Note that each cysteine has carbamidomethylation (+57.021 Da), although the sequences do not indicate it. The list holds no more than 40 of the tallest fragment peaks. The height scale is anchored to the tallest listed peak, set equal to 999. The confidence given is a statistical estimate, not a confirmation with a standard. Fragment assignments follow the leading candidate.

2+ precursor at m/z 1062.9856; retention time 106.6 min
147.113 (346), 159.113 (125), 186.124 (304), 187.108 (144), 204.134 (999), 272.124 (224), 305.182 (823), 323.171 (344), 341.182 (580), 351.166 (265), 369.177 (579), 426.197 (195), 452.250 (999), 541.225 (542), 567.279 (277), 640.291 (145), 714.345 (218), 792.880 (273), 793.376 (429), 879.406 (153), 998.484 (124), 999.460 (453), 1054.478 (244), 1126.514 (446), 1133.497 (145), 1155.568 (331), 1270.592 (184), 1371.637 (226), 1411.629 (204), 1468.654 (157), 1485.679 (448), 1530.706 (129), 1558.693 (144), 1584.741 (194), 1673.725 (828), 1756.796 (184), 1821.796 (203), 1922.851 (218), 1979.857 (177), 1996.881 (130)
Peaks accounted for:
147.113: y1 +K
204.134: y2 +G
305.182: y3 +T
452.250: y4 +F
567.279: y5 +D
714.345: y6 +F
999.460: y9 +PGM
1155.568: y10 +R
1270.592: y11 +D
1371.637: y12 +T
1485.679: y13 +N
1584.741: y14 +V
792.880: y14^2+
1756.796: y16 +GD
369.177: b4
426.197: b5 +G
541.225: b6 +D
640.291: b7 +V
1126.514: b11
1411.629: b14 +PGM
1558.693: b15 +F
1673.725: b16 +D
186.124: y2-H2O
187.108: y2-NH3
1468.654: y13-NH3
351.166: b4-H2O
341.182: a4
1530.706: a15
1054.478: precursor-NH3^2+
272.124: internal-VGD
793.376: y14^2+ M+1
Peptide: [-17.0265]-QASVGDVNTDRPGMFDFTGK
Posterior probability: 0.99
Lower-ranked matches: -
Mods: cyclisation to pyroglutamate on the N-terminus
Monoisotopic mass: 2123.9582 Da
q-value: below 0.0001
Species: Dicentrarchus labrax
Order not fixed by the main ion series: Q1-V4, P12-M14

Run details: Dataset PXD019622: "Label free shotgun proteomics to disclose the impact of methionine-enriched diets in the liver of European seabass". Sampled organism(s): Dicentrarchus labrax. The sample: material: liver; time: 85 days of feeding. The protein sample was treated with trypsin for digestion. MS used: Q Exactive.